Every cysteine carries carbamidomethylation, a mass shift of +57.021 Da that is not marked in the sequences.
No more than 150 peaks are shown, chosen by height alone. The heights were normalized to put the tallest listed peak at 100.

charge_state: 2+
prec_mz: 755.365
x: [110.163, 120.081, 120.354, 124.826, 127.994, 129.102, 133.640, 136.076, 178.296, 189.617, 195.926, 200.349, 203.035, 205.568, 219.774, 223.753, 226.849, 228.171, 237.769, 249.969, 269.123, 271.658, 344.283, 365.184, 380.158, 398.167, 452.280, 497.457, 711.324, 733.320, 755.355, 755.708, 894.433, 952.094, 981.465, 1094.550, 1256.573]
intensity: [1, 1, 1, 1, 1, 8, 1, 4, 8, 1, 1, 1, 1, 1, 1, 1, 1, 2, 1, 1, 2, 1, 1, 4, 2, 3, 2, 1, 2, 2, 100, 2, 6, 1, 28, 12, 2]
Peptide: EGTQLSSQQSVMSK (highly likely)
Modified residues: none; Elemental formula: C60H104N18O25S; Cleavages seen: 4 of 13; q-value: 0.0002; Protein match: Protein mono-ADP-ribosyltransferase PARP14 (PARP14, Q460N5); Protein positions: 1387-1400; Precursor neutral mass: 1508.715 Da; Order taken from the database: E1-Q4, S7-V11, M12-K14
What each peak is: 129.102 [y1-H2O], 365.184 [y3], 398.167 [b4-H2O], 894.433 [y8], 981.465 [y9], 1094.550 [y10]

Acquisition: The sample was prepared from Homo sapiens. The sample: strain: Jurkat T cells with Raji B cells; material: cell lysate; extract: Strep-Tactin affinity purification of PD-1 complexes. The proteins underwent trypsin digestion. MS instrument: Orbitrap Fusion Lumos. Fragment peaks have been charge-reduced to 1+ wherever their charge could be determined.